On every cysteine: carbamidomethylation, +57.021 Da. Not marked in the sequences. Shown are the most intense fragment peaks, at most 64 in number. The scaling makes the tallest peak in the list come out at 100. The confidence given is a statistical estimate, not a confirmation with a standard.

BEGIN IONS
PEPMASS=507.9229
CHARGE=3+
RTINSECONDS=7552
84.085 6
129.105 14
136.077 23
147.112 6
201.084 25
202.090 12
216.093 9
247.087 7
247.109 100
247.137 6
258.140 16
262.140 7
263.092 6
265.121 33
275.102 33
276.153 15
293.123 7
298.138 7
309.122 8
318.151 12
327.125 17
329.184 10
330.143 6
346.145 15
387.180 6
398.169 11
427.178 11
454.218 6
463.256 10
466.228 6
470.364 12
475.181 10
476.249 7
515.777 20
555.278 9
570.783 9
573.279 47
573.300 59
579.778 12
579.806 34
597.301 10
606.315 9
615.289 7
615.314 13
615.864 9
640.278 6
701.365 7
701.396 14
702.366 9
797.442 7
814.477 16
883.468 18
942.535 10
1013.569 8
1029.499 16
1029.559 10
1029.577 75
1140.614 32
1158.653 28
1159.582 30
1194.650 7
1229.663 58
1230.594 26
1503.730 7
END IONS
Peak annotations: {"y1-H2O": 129.105, "immonium Y": 136.077, "y1": 147.112, "int. AE": 201.084, "y2-H2O": 258.140, "a2": 265.121, "b2-H2O": 275.102, "y2": 276.153, "b2": 293.123, "int. PAE": 298.138, "int. SQL": 329.184, "b3-H2O": 346.145, "y3-H2O": 387.180, "y8-NH3²⁺": 463.256, "b8-H2O²⁺": 466.228, "b4-H2O": 475.181, "y4": 476.249, "y5-H2O": 555.278, "y10-H2O²⁺": 570.783, "y5": 573.279, "y10²⁺": 579.806, "y11-H2O²⁺": 606.315, "b11-NH3²⁺": 615.289, "y11²⁺": 615.314, "y6": 701.396, "y7-NH3": 797.442, "y7": 814.477, "y8": 942.535, "b9-NH3": 1029.499, "y9": 1029.559, "y10-H2O": 1140.614, "y10": 1158.653, "y11": 1229.663}
Candidate: EYAESQLKPAEEK
Est. probability: 99%
Monoisotopic mass: 1520.7359 Da
Matched intensity: 51%
Backbone bonds with an ion: 10 of 12
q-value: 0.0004
Stretches of unproven order: E1-Y2, A10-E11

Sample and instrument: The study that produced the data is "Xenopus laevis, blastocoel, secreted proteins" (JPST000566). Species: Xenopus laevis. Digested with trypsin.